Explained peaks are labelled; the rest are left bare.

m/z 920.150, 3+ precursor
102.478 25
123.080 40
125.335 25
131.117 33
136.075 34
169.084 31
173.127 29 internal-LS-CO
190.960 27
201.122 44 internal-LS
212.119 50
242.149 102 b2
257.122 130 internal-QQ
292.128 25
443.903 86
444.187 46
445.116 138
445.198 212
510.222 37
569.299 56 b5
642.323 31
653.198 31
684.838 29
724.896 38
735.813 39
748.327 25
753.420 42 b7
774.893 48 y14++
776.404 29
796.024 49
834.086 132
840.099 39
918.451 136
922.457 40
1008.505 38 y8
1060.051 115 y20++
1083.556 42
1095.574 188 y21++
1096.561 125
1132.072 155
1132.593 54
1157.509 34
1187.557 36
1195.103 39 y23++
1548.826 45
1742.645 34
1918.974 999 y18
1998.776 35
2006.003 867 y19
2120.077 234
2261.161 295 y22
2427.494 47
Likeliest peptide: LQQQAALSPTTAPAVSSVSKQETIM[Oxidation]R (0.90)
Modifications: oxidation on M25
Intensity explained: 57%
Bonds covered: 9 of 25
Neutral mass: 2757.428 Da
Order taken from the database: L1-Q2, P9-A12, P13-V18, S19-R26

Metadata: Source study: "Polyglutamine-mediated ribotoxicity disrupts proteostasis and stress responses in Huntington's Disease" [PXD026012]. Species listed for the study: Homo sapiens and Mus musculus. Experimental condition: method: HCD, Orbitrap MS/MS peak list (MaxQuant). Enzyme: trypsin. Where isotope peaks gave a fragment's charge, it was converted to its singly charged m/z.